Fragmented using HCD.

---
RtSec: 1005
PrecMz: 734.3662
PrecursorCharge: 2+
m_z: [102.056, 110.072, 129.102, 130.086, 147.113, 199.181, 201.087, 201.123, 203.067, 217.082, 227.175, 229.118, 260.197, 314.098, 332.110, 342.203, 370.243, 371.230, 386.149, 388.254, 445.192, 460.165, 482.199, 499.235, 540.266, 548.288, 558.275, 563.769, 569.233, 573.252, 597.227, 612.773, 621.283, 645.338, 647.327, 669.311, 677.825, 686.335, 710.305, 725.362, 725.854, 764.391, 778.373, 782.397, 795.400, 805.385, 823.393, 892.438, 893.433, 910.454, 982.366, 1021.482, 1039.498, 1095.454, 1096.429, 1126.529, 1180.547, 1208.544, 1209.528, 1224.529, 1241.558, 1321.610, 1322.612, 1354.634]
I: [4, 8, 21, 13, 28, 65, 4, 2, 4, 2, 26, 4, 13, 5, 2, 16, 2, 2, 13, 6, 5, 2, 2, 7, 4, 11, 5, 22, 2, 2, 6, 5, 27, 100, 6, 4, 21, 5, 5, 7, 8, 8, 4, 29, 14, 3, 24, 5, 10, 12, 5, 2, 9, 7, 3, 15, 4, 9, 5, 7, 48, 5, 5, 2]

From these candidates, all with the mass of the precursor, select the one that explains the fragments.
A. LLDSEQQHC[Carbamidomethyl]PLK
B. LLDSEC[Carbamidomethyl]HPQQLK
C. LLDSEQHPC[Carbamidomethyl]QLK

Answer: C (LLDSEQHPC[Carbamidomethyl]QLK). The matched b and y ions number 17 for A, 16 for B and 21 for C.

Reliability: high
Ions assigned: 102.056 = imm(E) | 110.072 = imm(H) | 129.102 = y1-H2O | 130.086 = y1-NH3 | 147.113 = y1 | 199.181 = a2 | 201.123 = LD-CO internal | 203.067 = DS internal | 217.082 = SE internal | 227.175 = b2 | 229.118 = LD internal | 260.197 = y2 | 314.098 = DSE-H2O internal | 332.110 = DSE internal | 342.203 = b3 | 370.243 = y3-H2O | 371.230 = y3-NH3 | 386.149 = PC[Carbamidomethyl]Q internal | 388.254 = y3 | 445.192 = LDSE internal | 460.165 = DSEQ internal | 482.199 = SEQH internal | 499.235 = PC[Carbamidomethyl]QL internal | 540.266 = b5-H2O | 548.288 = y4 | 558.275 = b5 | 563.769 = y9(2+) | 612.773 = y10-NH3(2+) | 621.283 = y10(2+) | 645.338 = y5 | 669.311 = b6-NH3 | 677.825 = y11(2+) | 686.335 = b6 | 725.362 = precursor-H2O(2+) | 725.854 = precursor-NH3(2+) | 782.397 = y6 | 795.400 = a7 | 805.385 = b7-H2O | 823.393 = b7 | 893.433 = y7-NH3 | 910.454 = y7 | 1021.482 = y8-H2O | 1039.498 = y8 | 1126.529 = y9 | 1180.547 = a10 | 1208.544 = b10 | 1224.529 = y10-NH3 | 1241.558 = y10 | 1321.610 = b11 | 1322.612 = b11 isotope | 1354.634 = y11